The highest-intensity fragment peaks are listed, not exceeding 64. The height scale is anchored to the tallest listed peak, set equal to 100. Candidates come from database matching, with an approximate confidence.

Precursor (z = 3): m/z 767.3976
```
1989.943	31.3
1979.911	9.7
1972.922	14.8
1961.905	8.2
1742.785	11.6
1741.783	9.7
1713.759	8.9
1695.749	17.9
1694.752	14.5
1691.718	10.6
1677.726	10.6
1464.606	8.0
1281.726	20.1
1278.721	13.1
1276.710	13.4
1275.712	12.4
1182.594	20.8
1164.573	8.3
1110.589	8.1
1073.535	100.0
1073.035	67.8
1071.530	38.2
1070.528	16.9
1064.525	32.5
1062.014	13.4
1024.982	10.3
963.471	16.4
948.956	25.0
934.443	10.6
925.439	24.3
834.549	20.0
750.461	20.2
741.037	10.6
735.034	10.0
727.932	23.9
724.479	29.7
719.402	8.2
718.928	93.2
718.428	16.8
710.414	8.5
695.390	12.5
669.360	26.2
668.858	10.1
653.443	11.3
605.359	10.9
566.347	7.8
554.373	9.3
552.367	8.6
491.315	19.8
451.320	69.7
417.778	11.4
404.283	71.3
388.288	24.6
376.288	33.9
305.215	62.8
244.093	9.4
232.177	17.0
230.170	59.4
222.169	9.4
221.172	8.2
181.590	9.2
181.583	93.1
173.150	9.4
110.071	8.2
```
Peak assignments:
244.093 internal GGE
305.215 tag ion
376.288 a1
404.283 b1
451.320 y1
491.315 b2
566.347 y2
605.359 b3
669.360 y9(2+)
695.390 y3
719.402 b5
948.956 y15(2+)
963.471 b7
Possible identities:
1. (+304.21)-VSNGGEDEVSNGREDK(+304.21) (90%)
Modifications: a TMTpro tag on the N-terminus and a TMTpro tag on K16
Formula: C81[13C]14H156N24[15N]4O37
Calculated monoisotopic mass: 2299.1537 Da
Mass error: +7.5 ppm
Matched intensity: 26%
Bonds covered: 8 of 15
Protein match: S-antigen protein (PF10_0343, Q03400)
Taxon: Plasmodium falciparum
Measured neutral mass: 2299.171 Da

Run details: The sample was taken from Plasmodium falciparum 3D7. The sample: strain: 3D7; material: schizonts; treatment: compound 2 for 2 h then washout for 15 min; extract: phosphopeptides (SMOAC TiO2 and Fe-NTA), high pH reversed-phase fraction; tmt mix: PKG-GFP control, pkg T695A and pkg T695E lines (rapamycin treated), 3 biological x 2 technical replicates; fraction: 4. The protein sample was treated with trypsin for digestion. Setup: Orbitrap Eclipse, HCD.